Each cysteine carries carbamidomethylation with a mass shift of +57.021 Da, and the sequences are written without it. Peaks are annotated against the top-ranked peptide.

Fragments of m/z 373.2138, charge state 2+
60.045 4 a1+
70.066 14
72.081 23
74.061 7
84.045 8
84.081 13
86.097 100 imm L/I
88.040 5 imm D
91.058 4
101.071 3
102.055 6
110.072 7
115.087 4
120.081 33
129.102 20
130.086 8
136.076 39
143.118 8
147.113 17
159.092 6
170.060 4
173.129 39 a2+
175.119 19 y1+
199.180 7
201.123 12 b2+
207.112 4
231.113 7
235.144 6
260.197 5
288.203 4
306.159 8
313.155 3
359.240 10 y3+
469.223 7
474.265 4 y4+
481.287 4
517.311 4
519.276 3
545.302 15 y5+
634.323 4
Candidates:
1) SLADIAR [toss-up]
Precursor neutral mass: 744.413 Da

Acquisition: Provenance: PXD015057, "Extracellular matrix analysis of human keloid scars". Source organism: Homo sapiens. Sample conditions: material: dermis (de-epithelialized skin); extract: 0.5 M sodium chloride (loosely bound ECM fraction). The protease here was trypsin. The instrument was Q Exactive.